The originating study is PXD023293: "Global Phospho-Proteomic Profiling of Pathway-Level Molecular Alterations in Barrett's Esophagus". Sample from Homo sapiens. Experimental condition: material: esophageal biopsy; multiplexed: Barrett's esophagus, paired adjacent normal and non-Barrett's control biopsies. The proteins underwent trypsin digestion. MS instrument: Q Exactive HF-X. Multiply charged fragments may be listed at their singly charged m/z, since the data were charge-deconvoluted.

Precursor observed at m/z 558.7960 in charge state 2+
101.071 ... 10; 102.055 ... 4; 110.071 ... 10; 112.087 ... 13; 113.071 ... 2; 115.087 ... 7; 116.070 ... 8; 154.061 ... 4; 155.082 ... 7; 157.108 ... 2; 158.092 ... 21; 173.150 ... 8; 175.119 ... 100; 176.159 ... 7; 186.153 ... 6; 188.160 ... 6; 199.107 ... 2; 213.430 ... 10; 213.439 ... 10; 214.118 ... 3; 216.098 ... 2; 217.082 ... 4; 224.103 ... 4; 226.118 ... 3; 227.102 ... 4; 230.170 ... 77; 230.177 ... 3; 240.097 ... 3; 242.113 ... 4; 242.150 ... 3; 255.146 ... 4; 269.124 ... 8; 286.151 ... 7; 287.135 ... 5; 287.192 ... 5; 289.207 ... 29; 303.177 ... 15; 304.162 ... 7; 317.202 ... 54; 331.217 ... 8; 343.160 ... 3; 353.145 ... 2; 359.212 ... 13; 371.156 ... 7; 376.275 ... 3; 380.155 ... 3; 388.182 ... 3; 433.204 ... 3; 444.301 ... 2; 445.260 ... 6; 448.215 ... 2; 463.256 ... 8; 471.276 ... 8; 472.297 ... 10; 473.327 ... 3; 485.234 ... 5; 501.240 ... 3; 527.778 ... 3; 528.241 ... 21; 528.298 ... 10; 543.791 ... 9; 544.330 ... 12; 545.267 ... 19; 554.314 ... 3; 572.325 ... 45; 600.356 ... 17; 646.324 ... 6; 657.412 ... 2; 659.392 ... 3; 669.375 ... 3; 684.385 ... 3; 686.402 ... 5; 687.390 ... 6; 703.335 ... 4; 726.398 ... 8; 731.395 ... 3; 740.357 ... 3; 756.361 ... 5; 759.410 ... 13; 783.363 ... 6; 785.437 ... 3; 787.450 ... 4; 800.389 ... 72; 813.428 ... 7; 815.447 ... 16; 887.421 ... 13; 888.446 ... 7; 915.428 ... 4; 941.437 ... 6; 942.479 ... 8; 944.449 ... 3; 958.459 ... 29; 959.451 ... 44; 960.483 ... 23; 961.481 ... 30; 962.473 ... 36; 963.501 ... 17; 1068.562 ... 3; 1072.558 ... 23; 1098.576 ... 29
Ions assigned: y_1 175.119 | whole tag 230.170 | y_8 800.389 | b_1 317.202 | b_4 572.325 | a_1 289.207 | y_5-NH3 528.241 | y_1-NH3 158.092 | y_5 545.267 | imm. R-NH3 112.087 | a_4 544.330 | b_3 471.276 | b_8 942.479 | b_6 726.398 | y_2-H2O 286.151 | b_7 813.428 | y_2 304.162 | int(PGSE) 371.156 | y_8-NH3 783.363 | y_2-NH3 287.135 | imm. E 102.055 | y_7 703.335 | int(PGS) 242.113 | int(PGS-H2O) 224.103 | int(TPGS) 343.160 | b_4-H2O 554.314 | b_5 669.375 | a_7 785.437 | y_4 448.215 | y_1-H2O 157.108 | y_4-NH3²⁺ 216.098
Candidates:
* [+229.1629]-SPGTPGSER, confident
Molecular formula: C43[13C]4H78N13[15N]O17 | Calculated monoisotopic mass: 1115.5774 Da | Precursor error: +0.0 ppm | Matched intensity: 48% | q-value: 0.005 | Observed mass: 1115.577 Da | Stretches of unproven order: none